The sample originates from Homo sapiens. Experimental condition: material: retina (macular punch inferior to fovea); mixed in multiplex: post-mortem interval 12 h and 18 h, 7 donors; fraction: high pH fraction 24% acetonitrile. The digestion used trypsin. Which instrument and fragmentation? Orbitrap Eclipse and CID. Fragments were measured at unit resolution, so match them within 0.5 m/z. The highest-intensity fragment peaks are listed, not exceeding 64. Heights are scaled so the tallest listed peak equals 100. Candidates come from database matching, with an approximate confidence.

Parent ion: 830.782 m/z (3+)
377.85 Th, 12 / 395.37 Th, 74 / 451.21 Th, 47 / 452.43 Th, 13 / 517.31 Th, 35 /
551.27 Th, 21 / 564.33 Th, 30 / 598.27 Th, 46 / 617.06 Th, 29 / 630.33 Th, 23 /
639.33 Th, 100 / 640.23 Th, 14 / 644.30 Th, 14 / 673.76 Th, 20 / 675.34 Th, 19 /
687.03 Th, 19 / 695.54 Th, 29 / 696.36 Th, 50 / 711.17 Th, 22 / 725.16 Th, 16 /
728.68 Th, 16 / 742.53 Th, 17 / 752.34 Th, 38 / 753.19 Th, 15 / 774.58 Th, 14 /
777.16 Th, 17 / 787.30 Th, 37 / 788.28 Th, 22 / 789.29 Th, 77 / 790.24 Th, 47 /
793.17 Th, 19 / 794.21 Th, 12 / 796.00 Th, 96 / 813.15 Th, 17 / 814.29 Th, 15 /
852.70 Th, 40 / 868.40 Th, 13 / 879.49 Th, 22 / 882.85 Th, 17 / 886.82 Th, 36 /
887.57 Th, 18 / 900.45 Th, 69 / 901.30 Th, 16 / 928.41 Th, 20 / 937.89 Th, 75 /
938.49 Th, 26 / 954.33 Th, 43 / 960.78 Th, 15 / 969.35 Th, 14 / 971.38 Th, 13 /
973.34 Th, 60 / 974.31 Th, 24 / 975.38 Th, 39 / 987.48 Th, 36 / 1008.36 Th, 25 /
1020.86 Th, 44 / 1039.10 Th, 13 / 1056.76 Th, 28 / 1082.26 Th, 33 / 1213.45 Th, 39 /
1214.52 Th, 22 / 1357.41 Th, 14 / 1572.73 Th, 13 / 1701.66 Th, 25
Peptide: (ac)-MITSAAGIISLLDEDEPQLK(tmtpro)
Reliability: confident, 99%
Competing matches: none
Chemical formula: C103[13C]7H185N23[15N]2O37S; Calculated mass: 2489.3259 Da; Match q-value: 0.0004; Observed mass: 2489.324 Da; Residues whose order the peaks leave open: M1-S4, G7-I8, D13-E14, P17-Q18
Fragment matches:
639.33: y8++
796.00: y11++
789.29: y4
937.89: y14++
395.37: y4++
973.34: y15++
790.24: y4 M+1
451.21: y1
598.27: b12-H2O++
1020.86: b19++
852.70: y12++
1213.45: b12
752.34: y10++
787.30: b8 or b15++
987.48: b10
517.31: y6++
564.33: y2
617.06: b6
1008.36: y16++
1701.66: b16
1214.52: b12 M+1
551.27: b11++
928.41: y14-H2O++
675.34: y3-NH3
969.35: b10-H2O
1572.73: b15